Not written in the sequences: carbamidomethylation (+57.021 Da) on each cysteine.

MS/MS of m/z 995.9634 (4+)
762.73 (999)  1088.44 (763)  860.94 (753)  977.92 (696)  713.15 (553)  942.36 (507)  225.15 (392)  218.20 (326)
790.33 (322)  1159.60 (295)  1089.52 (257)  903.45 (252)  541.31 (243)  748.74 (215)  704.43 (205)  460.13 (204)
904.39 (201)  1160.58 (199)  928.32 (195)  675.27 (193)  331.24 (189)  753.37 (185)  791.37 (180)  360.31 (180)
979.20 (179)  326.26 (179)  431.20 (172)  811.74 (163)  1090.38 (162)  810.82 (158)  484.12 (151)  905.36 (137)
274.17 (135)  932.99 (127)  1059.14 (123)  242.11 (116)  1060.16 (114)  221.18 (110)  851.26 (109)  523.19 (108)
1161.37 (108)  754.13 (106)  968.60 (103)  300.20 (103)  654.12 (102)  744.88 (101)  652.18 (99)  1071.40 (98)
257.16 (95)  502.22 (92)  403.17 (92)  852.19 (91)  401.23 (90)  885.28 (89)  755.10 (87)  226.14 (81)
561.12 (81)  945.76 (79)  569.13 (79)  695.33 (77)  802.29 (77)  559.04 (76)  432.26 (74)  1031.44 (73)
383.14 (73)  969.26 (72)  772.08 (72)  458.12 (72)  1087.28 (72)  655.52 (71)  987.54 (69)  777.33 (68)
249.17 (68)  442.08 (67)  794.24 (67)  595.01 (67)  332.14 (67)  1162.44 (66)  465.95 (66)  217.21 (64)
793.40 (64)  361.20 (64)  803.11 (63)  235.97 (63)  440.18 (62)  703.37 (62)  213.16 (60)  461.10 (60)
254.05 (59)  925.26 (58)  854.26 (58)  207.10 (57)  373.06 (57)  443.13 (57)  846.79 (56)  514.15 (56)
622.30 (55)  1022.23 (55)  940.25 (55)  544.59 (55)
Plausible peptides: {"SHTGWTTGGHTGEDVPVYAYGPSSETFAGQIDNTEIAK": "firm"}
PTMs: none | Calculated monoisotopic mass: 3979.8137 Da | Precursor error: +2.7 ppm | Matched intensity: 53% | Bond coverage: 22 of 37 | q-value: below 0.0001 | Protein's organism: Bacillus subtilis | Observed mass: 3979.824 Da | Order taken from the database: S1-H2, T6-G9, H10-D14, V17-Y18, G21-E25, T26-F27, A37-K38
What each peak is: 207.10 b2-H2O, 218.20 y2, 225.15 b2, 326.26 b3, 331.24 y3, 383.14 b4, 460.13 y4, 461.10 y4 isotope, 561.12 y5, 569.13 b5, 652.18 b6-H2O or b19+++, 675.27 y6, 704.43 y13++, 713.15 b14++, 753.37 b7-H2O or b15-H2O++, 762.73 b15++, 790.33 y7, 791.37 y7 isotope, 810.82 b16++, 885.28 b9, 903.45 y8, 932.99 y18++ or b18-H2O++, 942.36 b18++, 968.60 b19-H2O++, 977.92 b19++, 1031.44 y9, 1059.14 b20++, 1088.44 y10, 1089.52 y10 isotope, 1159.60 y11, 1160.58 y11 isotope

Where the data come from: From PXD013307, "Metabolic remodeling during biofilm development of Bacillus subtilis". Organism of origin: Bacillus subtilis subsp. subtilis NCIB 3610 = ATCC 6051 = DSM 10. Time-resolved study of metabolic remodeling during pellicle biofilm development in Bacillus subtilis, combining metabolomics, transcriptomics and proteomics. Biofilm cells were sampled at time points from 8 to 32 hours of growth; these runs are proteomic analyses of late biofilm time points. Conditions of this sample: strain: NCIB 3610; material: pellicle biofilm cells; time: 32 h. The protease used was trypsin. Fragmentation mode: HCD. Low-resolution MS/MS; allow 0.5 m/z on fragment masses.